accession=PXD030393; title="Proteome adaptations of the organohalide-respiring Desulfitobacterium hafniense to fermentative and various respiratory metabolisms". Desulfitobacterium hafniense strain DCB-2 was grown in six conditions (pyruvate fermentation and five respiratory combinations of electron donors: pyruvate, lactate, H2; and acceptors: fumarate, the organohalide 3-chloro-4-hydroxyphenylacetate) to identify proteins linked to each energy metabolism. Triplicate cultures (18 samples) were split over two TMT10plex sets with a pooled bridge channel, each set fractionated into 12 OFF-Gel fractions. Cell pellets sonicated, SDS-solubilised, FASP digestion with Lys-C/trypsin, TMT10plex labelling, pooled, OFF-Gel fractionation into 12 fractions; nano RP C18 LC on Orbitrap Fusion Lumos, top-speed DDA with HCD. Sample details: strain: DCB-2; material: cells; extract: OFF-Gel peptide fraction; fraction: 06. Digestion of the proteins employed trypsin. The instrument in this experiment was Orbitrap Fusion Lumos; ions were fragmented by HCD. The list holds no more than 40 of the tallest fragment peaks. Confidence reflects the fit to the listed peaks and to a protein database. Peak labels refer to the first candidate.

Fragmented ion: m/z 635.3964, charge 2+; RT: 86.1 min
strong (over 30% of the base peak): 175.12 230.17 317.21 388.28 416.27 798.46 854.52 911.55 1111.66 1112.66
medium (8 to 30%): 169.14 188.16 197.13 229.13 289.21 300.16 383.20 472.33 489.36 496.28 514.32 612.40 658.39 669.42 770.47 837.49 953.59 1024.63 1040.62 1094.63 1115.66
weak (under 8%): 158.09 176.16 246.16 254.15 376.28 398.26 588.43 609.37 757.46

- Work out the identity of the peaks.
  y1 +R 175.12, y2 +A 246.16, y4 +LI 472.33, y6 +GE 658.39, y7 +V 757.46, y8 +P 854.52, y9 +V 953.59, b1 +[TMT6plex]-S 317.21, b2 +V 416.27, b4 +PV 612.40, b5 +G 669.42, b6 +E 798.46, b7 +L 911.55, b8 +I 1024.63, y1-NH3 158.09, y2-NH3 229.13, y8-NH3 837.49, b2-H2O 398.26, a1 289.21, a2 388.28, a6 770.47, int(VP-CO) 169.14, int(VP) 197.13, int(PVG) 254.15, int(GEL) 300.16, int(PVGE) 383.20, int(PVGEL) 496.28, int(PVGELI) 609.37, tag ion 230.17

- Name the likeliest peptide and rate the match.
  1. [TMT6plex]-SVPVGELIAR [very strong]

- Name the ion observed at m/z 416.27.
  The m/z 416.27 peak is b2, meaning the first 2 residues (SV), charge 1+.

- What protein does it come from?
  60 kDa chaperonin (Dhaf_0735, B8FW13), residues 145 to 154.